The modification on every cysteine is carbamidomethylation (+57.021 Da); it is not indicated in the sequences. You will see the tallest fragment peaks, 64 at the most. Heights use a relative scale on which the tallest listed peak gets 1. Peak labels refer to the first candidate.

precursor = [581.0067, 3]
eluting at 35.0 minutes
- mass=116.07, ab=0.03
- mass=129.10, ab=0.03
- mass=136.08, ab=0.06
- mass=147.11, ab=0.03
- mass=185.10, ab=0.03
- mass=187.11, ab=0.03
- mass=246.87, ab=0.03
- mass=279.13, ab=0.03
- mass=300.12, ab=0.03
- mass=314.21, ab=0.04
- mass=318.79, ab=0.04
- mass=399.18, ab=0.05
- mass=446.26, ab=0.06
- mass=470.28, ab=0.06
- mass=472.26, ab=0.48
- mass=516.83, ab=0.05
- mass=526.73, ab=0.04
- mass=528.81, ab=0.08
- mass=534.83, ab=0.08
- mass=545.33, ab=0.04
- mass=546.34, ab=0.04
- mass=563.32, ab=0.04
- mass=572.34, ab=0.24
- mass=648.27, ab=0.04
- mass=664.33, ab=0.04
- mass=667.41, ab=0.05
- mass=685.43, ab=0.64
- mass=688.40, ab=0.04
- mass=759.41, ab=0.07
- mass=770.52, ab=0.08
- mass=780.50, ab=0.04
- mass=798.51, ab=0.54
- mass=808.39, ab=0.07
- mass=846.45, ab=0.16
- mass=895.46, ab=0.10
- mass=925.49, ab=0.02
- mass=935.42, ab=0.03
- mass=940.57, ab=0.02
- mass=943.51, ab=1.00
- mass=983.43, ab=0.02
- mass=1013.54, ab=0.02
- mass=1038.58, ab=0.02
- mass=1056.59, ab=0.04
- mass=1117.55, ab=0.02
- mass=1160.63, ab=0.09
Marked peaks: 147.11 = y1 +K; 446.26 = y4 +IAD; 545.33 = y5 +V; 846.45 = y8 +SDV; 943.51 = y9 +P; 472.26 = y9²⁺; 1056.59 = y10 +L; 528.81 = y10²⁺; 572.34 = b6; 685.43 = b7 +I; 798.51 = b8 +L; 129.10 = y1-H2O; 925.49 = y9-H2O; 1038.58 = y10-H2O; 667.41 = b7-H2O; 780.50 = b8-H2O; 770.52 = a8; 187.11 = internal-VS; 300.12 = internal-PSD
Candidate: SKGVSLILPSDVVIADK
Match probability: 0.90
Modifications: none; Monoisotopic mass: 1740.0033 Da; Bond coverage: 7 of 16; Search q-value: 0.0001; Order not fixed by the main ion series: S1-L6, S10-V12, I14-D16

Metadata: organism=Actinidia chinensis. Conditions of this sample: material: extracellular vesicles from pollen; treatment: germinated pollen; medium: germination medium (10% sucrose, boric acid, calcium nitrate). The peptides come from proteins digested with trypsin. Tandem mass spectra were obtained on TripleTOF 6600.